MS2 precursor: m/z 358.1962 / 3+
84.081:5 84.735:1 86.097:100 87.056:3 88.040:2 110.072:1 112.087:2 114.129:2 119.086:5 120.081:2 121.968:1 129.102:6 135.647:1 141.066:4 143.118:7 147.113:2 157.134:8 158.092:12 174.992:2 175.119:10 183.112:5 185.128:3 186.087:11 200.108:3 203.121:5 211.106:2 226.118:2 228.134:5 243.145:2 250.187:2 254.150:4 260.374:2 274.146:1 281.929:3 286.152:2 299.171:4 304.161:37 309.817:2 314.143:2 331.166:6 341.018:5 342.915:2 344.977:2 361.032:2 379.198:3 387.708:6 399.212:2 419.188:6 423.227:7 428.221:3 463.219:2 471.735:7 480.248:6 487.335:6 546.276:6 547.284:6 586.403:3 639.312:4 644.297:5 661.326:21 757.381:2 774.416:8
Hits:
#1 INALNKDER (prob. 0.99)
Mods: none | Calculated monoisotopic mass: 1071.5673 Da | Intensity explained: 74% | Bond coverage: 8 of 8 | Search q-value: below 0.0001 | From protein: Glyoxal/methylglyoxal reductase (BATR1942_14645, A0ABM5M157) | Location: 258-266 | Protein's organism: Bacillus atrophaeus | Observed mass: 1071.567 Da
Assignments:
84.081 5 imm. K-NH3
84.735 1 unknown
86.097 100 imm. L/I
87.056 3 imm. N
88.040 2 imm. D
110.072 1 unknown
112.087 2 imm. R-NH3
114.129 2 unknown
119.086 5 unknown
120.081 2 unknown
121.968 1 unknown
129.102 6 unknown
135.647 1 unknown
141.066 4 unknown
143.118 7 unknown
147.113 2 unknown
157.134 8 int AL-CO
158.092 12 y1-NH3
174.992 2 unknown
175.119 10 y1
183.112 5 unknown
185.128 3 int AL
186.087 11 int NA
200.108 3 unknown
203.121 5 unknown
211.106 2 b2-NH3
226.118 2 unknown
228.134 5 b2
243.145 2 int NK
250.187 2 unknown
254.150 4 unknown
260.374 2 unknown
274.146 1 y4^2
281.929 3 unknown
286.152 2 y2-H2O
299.171 4 b3
304.161 37 y2
309.817 2 unknown
314.143 2 unknown
331.166 6 y5^2
341.018 5 unknown
342.915 2 unknown
344.977 2 unknown
361.032 2 unknown
379.198 3 y6-NH3^2
387.708 6 y6^2
399.212 2 unknown
419.188 6 y3
423.227 7 y7^2
428.221 3 unknown
463.219 2 unknown
471.735 7 y8-NH3^2
480.248 6 y8^2
487.335 6 unknown
546.276 6 unknown
547.284 6 y4
586.403 3 unknown
639.312 4 unknown
644.297 5 y5-NH3
661.326 21 y5
757.381 2 y6-NH3
774.416 8 y6

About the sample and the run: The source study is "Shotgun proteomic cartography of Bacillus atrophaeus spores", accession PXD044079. The analysed material came from Bacillus atrophaeus ATCC 9372. Protein digestion was performed with trypsin. The instrument used was Q Exactive HF.